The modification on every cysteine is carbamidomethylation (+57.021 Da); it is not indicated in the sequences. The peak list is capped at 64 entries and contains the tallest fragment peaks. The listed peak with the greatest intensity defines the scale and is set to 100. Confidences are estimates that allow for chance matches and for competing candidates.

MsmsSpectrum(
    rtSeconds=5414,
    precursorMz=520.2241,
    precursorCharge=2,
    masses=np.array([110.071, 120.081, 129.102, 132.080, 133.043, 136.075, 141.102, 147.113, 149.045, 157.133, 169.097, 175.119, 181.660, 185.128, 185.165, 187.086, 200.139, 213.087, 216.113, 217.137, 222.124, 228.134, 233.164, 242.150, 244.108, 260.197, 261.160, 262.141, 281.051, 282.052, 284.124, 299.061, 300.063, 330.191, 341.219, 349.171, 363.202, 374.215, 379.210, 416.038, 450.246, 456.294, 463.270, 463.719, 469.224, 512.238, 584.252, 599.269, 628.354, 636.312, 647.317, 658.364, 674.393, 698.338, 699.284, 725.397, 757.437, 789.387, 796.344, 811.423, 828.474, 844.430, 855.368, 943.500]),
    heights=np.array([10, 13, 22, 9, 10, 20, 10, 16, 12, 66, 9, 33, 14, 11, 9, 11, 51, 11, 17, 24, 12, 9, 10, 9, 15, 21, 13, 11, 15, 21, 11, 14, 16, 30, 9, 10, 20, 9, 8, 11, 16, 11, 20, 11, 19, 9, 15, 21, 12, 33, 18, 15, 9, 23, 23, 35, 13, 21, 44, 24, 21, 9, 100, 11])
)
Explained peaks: {"120.081": "imm F", "133.043": "imm C(cam)", "175.119": "y1", "216.113": "a2", "244.108": "b2", "379.210": "y3", "450.246": "y4", "636.312": "y6", "796.344": "y7"}
Peptide: GWCGEAGFR
Certainty: 99%
Formula: C45H62N14O13S
Cleavages seen: 5 of 8
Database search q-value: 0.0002
From protein: Probable methyltransferase/methylase (Rv0567, O53764)
Location: 313-321
Protein's organism: Mycobacterium tuberculosis
Neutral mass: 1038.434 Da
Order not fixed by the main ion series: G1-W2, G4-E5, G7-F8
Probably co-isolated: NLLVSYSDK, 2+, precursor 519.78. Ions: y1 147.113, b2 228.134, y2 262.141, b3 341.219, y3 349.171, y4 512.238, y5 599.269, y6 698.338, y7 811.423

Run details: In terms of species, the sample is from Mycobacterium tuberculosis H37Rv. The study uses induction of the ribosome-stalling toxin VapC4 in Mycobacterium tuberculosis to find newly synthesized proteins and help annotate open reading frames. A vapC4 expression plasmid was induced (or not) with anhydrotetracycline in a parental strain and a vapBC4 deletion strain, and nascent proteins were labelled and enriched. Proteolysis: trypsin. For these measurements the instrument was Orbitrap Eclipse.